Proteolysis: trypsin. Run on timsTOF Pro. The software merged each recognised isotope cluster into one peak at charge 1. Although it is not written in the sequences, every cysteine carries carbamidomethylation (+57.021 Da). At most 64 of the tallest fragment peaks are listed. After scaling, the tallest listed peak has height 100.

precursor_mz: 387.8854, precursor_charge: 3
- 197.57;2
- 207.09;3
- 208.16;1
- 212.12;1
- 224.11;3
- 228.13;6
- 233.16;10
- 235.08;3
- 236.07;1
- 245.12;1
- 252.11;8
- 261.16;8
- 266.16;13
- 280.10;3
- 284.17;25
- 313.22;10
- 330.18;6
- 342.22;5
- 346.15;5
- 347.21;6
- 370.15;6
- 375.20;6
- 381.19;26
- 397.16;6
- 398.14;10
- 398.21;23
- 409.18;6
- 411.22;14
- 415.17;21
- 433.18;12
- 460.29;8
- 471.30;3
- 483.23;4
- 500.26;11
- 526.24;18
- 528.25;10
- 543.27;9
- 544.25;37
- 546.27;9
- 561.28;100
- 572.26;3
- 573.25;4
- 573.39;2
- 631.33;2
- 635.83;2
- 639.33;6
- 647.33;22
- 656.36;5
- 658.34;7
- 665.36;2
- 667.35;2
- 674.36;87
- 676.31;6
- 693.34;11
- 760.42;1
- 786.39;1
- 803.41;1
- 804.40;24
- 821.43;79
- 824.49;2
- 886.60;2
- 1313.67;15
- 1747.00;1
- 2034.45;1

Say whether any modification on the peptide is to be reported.
No, nothing to report.

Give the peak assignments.
y2 284.17, y3 398.21, y4 561.28, y5 674.36, y6 821.43, y6^2 411.22, b3 228.13, y2-H2O 266.16, y3-NH3 381.19, y4-H2O 543.27, y4-NH3 544.25, y6-NH3 804.40, int(NH-CO) 224.11, int(LF-CO) 233.16, int(NH) 252.11, int(LF) 261.16, int(GGLF) 375.20, int(YNH) 415.17, int(IYNH) 528.25

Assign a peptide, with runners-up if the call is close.
IGGLFIYNHK (confidence 0.99)

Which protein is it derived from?
AP-2 complex subunit mu (Ap2m1, P84091), residues 2 to 11.